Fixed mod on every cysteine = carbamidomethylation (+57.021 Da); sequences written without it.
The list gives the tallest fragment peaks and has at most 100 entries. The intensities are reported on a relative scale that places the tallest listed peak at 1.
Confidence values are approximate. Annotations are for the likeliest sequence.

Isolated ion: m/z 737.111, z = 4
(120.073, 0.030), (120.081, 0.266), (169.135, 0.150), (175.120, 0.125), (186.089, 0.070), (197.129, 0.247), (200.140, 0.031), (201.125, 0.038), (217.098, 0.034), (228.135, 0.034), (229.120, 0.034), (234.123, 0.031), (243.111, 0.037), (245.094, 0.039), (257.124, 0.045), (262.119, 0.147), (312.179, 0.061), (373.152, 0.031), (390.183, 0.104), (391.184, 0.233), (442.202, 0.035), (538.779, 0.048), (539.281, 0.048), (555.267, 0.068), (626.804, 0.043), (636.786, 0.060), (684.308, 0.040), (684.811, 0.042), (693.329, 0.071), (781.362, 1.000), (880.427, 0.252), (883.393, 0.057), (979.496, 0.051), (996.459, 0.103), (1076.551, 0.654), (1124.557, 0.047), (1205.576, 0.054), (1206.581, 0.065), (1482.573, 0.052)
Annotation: 120.081 = F immonium; 169.135 = internal PV-CO; 175.120 = y1; 186.089 = internal GQ; 197.129 = internal PV; 200.140 = internal NI-CO; 201.125 = internal VE-CO; 228.135 = internal NI; 229.120 = internal VE; 234.123 = a2; 243.111 = internal NQ; 245.094 = b2-NH3; 257.124 = internal AGQ; 262.119 = b2; 312.179 = y2; 373.152 = b3-NH3; 390.183 = b3; 391.184 = y6²⁺; 538.779 = y9²⁺; 539.281 = y9²⁺ 13C; 555.267 = y4; 636.786 = b10²⁺; 684.308 = y5; 684.811 = b11-NH3²⁺; 693.329 = b11²⁺; 781.362 = y6; 880.427 = y7; 979.496 = y8; 1076.551 = y9; 1205.576 = y10; 1206.581 = y10 13C
Top hit: FNQPIFHCNNIAGQVEPVVPENEHR
Confidence: firm, 99%
Elemental formula: C129H193N39O39S
Calculated mass: 2944.4039 Da
Backbone bonds with an ion: 13 of 24
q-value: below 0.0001
Observed mass: 2944.415 Da
Order not shown by the fragments: F1-N2, P4-N10, A12-V15, N22-E23

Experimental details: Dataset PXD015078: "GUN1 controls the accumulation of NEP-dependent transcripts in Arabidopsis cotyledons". Material from Arabidopsis thaliana was analysed. Recorded for this sample: strain: Col-0; genotype: wild type; material: seedlings (cotyledons); treatment: lincomycin; time: 6 days after sowing; extract: soluble protein fraction. The proteins underwent trypsin digestion. The mass spectrometer used for acquisition was Q Exactive.